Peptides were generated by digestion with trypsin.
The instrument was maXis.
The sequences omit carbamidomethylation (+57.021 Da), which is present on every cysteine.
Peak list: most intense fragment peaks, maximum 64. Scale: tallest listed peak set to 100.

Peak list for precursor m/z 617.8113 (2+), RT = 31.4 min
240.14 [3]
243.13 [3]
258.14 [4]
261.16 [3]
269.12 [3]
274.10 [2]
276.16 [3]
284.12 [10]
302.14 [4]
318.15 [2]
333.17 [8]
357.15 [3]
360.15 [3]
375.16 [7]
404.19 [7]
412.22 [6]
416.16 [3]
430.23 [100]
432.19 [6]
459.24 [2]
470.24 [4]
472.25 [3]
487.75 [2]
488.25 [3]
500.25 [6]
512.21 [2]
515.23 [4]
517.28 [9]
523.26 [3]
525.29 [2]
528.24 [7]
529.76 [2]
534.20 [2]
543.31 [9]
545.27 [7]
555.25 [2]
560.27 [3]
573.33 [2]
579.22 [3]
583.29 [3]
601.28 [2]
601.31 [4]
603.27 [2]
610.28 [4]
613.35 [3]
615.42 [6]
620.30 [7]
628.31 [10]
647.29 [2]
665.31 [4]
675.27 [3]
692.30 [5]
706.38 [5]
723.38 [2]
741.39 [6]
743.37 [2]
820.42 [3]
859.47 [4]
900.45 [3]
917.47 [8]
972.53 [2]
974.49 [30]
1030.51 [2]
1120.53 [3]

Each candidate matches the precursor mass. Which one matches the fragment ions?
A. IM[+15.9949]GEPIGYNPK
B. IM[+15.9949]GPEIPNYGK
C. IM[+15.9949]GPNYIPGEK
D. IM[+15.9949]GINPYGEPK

The answer is C, IM[+15.9949]GPNYIPGEK. Match counts for b and y ions: 5 for A, 6 for B, 12 for C and 7 for D.

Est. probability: 0.99
Explained peaks: 258.14 (y2-H2O), 269.12 (int(GPN)), 276.16 (y2), 284.12 (int(PGE)), 318.15 (b3), 333.17 (y3), 375.16 (int(PNY)), 412.22 (y4-H2O), 430.23 (y4), 432.19 (int(GPNY)), 459.24 (y8(2+)), 487.75 (y9(2+)), 488.25 (int(PNYI)), 512.21 (b5-NH3), 525.29 (y5-H2O), 543.31 (y5), 628.31 (b6-CH4SO), 675.27 (b6-NH3), 692.30 (b6), 706.38 (y6), 741.39 (b7-CH4SO), 820.42 (y7), 900.45 (y8-NH3), 917.47 (y8), 974.49 (y9)